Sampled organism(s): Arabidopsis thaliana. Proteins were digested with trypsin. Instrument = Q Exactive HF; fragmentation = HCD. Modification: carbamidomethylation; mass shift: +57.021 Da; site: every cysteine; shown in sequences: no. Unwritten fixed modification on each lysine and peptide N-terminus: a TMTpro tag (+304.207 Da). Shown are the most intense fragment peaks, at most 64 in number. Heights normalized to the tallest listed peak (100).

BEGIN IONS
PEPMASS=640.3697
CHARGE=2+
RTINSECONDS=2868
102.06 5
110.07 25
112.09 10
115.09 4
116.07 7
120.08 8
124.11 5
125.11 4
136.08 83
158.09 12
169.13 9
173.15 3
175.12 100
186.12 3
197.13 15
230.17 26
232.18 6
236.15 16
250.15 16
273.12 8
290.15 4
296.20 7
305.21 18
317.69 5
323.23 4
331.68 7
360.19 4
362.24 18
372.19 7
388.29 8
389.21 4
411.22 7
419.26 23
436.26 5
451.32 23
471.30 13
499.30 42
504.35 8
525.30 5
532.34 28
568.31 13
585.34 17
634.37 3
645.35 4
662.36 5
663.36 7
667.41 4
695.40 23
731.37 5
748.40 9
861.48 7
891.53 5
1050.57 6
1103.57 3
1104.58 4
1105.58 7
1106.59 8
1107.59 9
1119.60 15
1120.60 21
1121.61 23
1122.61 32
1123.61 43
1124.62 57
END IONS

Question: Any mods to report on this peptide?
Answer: None.

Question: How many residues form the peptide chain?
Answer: The peptide has 8 residues.

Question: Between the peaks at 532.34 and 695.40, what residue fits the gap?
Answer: The difference is 163.06, which corresponds to tyrosine (Y), residue mass 163.06.

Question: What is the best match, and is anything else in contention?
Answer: NIYPVVDR
Conf.: 99%

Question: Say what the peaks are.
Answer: 112.09: imm(R-NH3); 136.08: imm(Y); 158.09: y1-NH3; 175.12: y1; 273.12: y2-NH3; 290.15: y2; 296.20: PVV internal; 305.21: whole tag; 360.19: YPV internal; 372.19: y3-NH3; 389.21: y3; 411.22: PVVD internal; 419.26: b1; 504.35: a2; 532.34: b2; 568.31: y5-NH3; 585.34: y5; 667.41: a3; 695.40: b3; 731.37: y6-NH3; 748.40: y6; 861.48: y7; 891.53: b5